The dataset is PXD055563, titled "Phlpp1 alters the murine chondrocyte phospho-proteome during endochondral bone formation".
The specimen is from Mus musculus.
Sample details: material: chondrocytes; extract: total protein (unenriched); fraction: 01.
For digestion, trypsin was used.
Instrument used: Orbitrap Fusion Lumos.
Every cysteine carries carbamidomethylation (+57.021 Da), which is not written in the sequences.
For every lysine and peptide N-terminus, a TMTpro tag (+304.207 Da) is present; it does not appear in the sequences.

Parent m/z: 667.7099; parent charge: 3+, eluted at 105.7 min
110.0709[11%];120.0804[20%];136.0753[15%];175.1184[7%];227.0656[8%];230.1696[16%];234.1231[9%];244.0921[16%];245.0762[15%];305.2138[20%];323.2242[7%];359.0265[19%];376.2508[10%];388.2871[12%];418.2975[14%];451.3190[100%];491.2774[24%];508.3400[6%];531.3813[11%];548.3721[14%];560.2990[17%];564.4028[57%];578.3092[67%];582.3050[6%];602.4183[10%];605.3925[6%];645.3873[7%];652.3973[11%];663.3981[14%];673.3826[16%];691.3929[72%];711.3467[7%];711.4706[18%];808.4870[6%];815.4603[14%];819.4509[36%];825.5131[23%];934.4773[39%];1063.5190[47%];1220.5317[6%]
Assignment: ADSLQDEINFLK [99%]
Modifications: only the fixed ones; Theoretical neutral mass: 2000.1076 Da; Explained intensity: 75%; Bond coverage: 11 of 11; Organism: Mus musculus; Measured neutral mass: 2000.108 Da
Assigned peaks: y1 at 451.3190 | y2 at 564.4028 | y3 at 711.4706 | y4 at 825.5131 | b1 at 376.2508 | b2 at 491.2774 | b3 at 578.3092 | b4 at 691.3929 | b5 at 819.4509 | b6 at 934.4773 | b7 at 1063.5190 | y4-NH3 at 808.4870 | b3-H2O at 560.2990 | b4-H2O at 673.3826 | a4 at 663.3981 | int. DE-H2O at 227.0656 | int. QD at 244.0921 | int. DE at 245.0762 | imm. F at 120.0804 | cleaved tag at 305.2138